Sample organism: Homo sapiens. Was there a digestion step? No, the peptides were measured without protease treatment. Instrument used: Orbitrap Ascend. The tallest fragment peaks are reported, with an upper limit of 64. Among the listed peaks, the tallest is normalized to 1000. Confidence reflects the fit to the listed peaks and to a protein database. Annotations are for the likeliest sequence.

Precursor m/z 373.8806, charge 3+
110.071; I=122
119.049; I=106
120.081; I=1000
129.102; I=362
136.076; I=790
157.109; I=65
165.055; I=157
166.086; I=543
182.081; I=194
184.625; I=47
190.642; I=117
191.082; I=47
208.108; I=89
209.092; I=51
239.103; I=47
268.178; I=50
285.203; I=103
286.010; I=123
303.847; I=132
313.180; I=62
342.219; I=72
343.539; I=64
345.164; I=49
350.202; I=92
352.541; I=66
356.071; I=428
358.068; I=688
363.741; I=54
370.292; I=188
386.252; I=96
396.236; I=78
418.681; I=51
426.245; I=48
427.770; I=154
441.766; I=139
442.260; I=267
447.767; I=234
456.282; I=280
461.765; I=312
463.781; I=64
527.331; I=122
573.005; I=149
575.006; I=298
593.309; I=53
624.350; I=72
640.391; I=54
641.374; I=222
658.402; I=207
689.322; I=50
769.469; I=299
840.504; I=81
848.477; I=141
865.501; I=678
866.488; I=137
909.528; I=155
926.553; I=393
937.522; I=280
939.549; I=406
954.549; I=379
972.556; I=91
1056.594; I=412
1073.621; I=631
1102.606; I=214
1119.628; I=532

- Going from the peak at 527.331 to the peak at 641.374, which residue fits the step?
  The gap amounts to 114.043; the matching residue is asparagine (N) at residue mass 114.043.

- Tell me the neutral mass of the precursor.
  Using (m/z − 1.00728) × 3, the mass is 1118.620 Da.

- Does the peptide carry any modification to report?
  No, none to report.

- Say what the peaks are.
  120.08 imm F; 166.09 y1; 190.64 b3-18(2+); 268.18 b2-17; 285.20 b2; 370.29 a3; 442.26 b7(2+); 527.33 b4; 593.31 y5; 624.35 b5-17; 641.37 b5; 769.47 b6; 865.50 b7-18; 866.49 b7-17; 926.55 a8; 937.52 b8-17; 954.55 b8; 1119.63 parent

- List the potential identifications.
  #1 RKLENKNAF, probability 99%

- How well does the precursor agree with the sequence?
  The m/z calculates to 373.8805, so the error is +0.3 ppm.

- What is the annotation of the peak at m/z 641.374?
  Peak m/z 641.374 -> b5: the first 5 residues (RKLEN), charge 1+.